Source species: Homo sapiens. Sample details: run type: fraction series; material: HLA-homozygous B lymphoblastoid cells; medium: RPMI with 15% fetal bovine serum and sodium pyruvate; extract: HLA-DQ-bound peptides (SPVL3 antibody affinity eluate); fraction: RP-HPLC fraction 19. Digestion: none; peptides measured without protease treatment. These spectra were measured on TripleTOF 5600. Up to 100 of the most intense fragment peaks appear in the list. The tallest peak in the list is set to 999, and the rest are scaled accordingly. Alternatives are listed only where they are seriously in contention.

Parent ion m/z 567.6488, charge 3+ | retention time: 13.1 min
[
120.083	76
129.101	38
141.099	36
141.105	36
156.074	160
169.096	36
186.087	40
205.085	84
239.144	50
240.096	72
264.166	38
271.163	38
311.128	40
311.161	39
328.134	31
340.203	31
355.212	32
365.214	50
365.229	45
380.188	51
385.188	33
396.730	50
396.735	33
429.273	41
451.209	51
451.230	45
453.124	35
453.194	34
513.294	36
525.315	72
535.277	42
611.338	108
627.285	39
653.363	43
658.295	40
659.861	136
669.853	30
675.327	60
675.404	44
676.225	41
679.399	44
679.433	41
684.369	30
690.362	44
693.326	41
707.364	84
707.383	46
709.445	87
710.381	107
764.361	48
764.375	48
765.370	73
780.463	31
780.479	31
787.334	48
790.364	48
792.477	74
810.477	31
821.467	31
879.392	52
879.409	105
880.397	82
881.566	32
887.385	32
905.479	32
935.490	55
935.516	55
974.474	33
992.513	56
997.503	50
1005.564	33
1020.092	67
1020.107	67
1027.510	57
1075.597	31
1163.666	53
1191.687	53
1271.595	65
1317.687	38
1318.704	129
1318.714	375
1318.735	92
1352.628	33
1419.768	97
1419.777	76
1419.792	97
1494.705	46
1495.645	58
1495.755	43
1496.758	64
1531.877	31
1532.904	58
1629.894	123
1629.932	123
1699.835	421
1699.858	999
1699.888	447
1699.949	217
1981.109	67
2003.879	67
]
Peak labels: a2 141.105, y1 156.074, b2 169.096, b3-H2O 264.166, b4-H2O 365.214, y3-NH3 380.188, y4 525.315, y11(2+) 611.338, y12(2+) 659.861, y6 709.445, y13(2+) 710.381, y7 780.479, b10 992.513, y12 1318.714, y13 1419.768, y15 1629.894
Assignment: APITPQQGQALAKQIH [confident, 99%]
Molecular formula: C75H125N23O22
Mass error: -7.3 ppm
Bond coverage: 9 of 15
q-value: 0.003
Protein's organism: Homo sapiens
Observed mass: 1699.925 Da